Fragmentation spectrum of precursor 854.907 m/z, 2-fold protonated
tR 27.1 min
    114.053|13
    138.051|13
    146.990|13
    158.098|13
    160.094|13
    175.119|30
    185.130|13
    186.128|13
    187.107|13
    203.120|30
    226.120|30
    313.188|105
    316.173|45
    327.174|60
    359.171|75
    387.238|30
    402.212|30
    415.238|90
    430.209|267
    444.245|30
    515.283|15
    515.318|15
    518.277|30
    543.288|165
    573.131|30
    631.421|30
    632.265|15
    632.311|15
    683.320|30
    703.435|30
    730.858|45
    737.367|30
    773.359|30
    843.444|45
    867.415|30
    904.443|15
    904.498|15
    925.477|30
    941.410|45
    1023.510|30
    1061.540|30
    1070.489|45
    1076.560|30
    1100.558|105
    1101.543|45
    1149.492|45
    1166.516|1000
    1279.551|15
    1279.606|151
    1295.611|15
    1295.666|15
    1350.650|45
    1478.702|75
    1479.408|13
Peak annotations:
ion	m/z
internal AL	185.130
a2	203.120
internal PQ	226.120
internal QAL	313.188
b3	359.171
b4	430.209
b5	543.288
internal PQYNE	632.265
y12-H2O²⁺	730.858
y7	941.410
y9-NH3	1149.492
y9	1166.516
y10	1279.606
y11	1350.650
y12	1478.702
Call: MVQALPQYNEQMEK, probability 90%
Modifications: none
Molecular formula: C73H117N19O24S2
Calculated mass: 1707.7960 Da
Intensity explained: 65%
Bond coverage: 5 of 13
Species: Actinidia chinensis

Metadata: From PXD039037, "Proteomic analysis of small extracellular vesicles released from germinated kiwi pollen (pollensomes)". Material from Actinidia chinensis was analysed. Sample conditions: material: extracellular vesicles from pollen; treatment: germinated pollen; medium: germination medium (10% sucrose, boric acid, calcium nitrate). Digestion enzyme: trypsin. Spectra from TripleTOF 6600.